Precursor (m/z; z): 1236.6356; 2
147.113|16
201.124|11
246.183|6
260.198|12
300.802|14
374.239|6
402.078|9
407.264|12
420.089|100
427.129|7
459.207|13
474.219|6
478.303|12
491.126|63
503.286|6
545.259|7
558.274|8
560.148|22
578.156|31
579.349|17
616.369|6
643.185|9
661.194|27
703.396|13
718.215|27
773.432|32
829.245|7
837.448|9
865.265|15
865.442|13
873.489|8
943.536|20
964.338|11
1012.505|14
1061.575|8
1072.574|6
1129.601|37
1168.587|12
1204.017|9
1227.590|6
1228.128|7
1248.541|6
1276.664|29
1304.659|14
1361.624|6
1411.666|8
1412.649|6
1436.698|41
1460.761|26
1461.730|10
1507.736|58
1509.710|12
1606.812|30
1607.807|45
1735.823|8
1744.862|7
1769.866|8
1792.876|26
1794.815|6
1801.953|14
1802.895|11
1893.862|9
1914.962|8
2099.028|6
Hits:
1. TVEEVLGHFGVNESTGLSLEQVK | confident, 99%
Modified residues: none; Monoisotopic mass: 2471.2544 Da; Precursor error: +0.9 ppm; Share of listed intensity explained: 26%; Cleavages seen: 15 of 22; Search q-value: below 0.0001; Organism: Rattus norvegicus; Neutral mass: 2471.257 Da
Assigned peaks:
y15: 1607.807
y14: 1460.761
y1: 147.113
y12: 1304.659
b9: 1012.505
b4: 459.207
b8: 865.442
y6: 703.396
b11: 1168.587
b2: 201.124
a8: 837.448
y18: 1914.962
b5: 558.274
b17: 1769.866
b13: 1411.666
y10: 1061.575
y8: 873.489
y16: 1744.862
p-NH3 2+: 1228.128
y2: 246.183
y5: 616.369
y3: 374.239
y4: 503.286
b20: 2099.028

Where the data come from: Sample source (organism): Rattus norvegicus. Experimental condition: strain: Sprague-Dawley; material: liver; treatment: none (standard diet alone); dose: 0 mg/kg body weight; medium: standard diet; time: 12 weeks. Cleaved with trypsin. The mass spectrometer used was Q Exactive, with HCD as the fragmentation method.